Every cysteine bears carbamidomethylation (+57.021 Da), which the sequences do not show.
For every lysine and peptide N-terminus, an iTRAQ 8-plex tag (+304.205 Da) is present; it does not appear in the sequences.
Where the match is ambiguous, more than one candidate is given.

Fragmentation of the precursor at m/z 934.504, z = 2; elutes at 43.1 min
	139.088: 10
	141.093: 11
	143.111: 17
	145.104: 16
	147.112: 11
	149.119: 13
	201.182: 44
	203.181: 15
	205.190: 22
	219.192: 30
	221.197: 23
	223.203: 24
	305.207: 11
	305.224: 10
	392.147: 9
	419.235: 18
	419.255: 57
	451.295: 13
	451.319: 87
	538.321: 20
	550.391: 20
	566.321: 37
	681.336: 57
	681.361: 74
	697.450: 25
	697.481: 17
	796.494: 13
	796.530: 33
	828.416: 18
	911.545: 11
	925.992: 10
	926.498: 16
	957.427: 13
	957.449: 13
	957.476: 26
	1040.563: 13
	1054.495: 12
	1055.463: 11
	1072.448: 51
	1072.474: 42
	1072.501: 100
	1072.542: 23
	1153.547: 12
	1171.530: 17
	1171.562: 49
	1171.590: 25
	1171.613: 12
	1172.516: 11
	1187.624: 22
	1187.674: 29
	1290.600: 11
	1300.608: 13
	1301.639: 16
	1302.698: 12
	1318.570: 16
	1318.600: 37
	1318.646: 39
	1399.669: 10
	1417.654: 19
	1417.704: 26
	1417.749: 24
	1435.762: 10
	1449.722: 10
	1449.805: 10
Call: NFDFEDVFVK, 99%
Elemental formula: C74[13C]14H130N18[15N]2O24 | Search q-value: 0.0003 | From protein: NADH dehydrogenase [ubiquinone] 1 alpha subcomplex subunit 9, mitochondrial (NDUFA9, A0ABI7ZGA4) | Taxon: Felis catus
Annotation: 392.147: internal DFE; 419.255: b1+; 451.319: y1+; 538.321: a2+; 550.391: y2+; 566.321: b2+; 681.361: b3+; 697.450: y3+; 796.530: y4+; 828.416: b4+; 911.545: y5+; 925.992: precursor-NH3++; 926.498: precursor-NH3++ isotope; 957.449: b5+; 1054.495: b6-H2O+; 1055.463: b6-NH3+; 1072.501: b6+; 1153.547: b7-H2O+; 1171.562: b7+; 1187.674: y7+; 1300.608: b8-H2O+; 1302.698: y8+; 1318.646: b8+; 1399.669: b9-H2O+; 1417.704: b9+

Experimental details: The sample was sourced from Felis catus. Sample details: time: 7 days post-infection. Proteins were cut into peptides with trypsin. MS instrument: TripleTOF 5600.